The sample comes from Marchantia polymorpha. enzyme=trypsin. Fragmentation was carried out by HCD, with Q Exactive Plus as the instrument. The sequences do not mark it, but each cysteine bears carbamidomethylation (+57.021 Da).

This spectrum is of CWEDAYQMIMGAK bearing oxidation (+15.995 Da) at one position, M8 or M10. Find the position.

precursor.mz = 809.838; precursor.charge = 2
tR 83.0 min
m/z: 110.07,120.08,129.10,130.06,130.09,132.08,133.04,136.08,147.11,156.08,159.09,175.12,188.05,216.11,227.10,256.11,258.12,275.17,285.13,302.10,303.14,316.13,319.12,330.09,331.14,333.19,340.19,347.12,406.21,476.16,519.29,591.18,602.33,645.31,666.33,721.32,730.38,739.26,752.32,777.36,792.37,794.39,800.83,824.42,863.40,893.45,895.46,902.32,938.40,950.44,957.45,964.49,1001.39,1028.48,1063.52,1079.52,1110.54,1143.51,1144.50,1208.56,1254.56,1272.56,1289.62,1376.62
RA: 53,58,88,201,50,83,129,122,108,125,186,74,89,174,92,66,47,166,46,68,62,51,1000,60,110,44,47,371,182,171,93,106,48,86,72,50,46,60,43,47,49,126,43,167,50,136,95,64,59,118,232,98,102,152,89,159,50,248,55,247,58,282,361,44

The modification lies on M8, hence CWEDAYQM(ox)IMGAK. Looking at y4 at 406.21 and y5 at 519.29, the match is with M8, not with M10.

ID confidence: 99%
Ion assignments:
y1 +K: 147.11
y3 +GA: 275.17
y4 +M: 406.21
y5 +I: 519.29
y6 +M(ox): 666.33
y7 +Q: 794.39
y8 +Y: 957.45
y9 +A: 1028.48
y10 +D: 1143.51
y11 +E: 1272.56
b2 +CW: 347.12
b3 +E: 476.16
b4 +D: 591.18
y1-H2O: 129.10
y1-NH3: 130.09
y6-CH4SO: 602.33
y7-NH3: 777.36
y8-CH4SO: 893.45
y9-CH4SO: 964.49
y10-CH4SO: 1079.52
y11-CH4SO: 1208.56
a1: 133.04
a2: 319.12
precursor-H2O++: 800.83
int(WE): 316.13
Y immonium: 136.08
W immonium: 159.09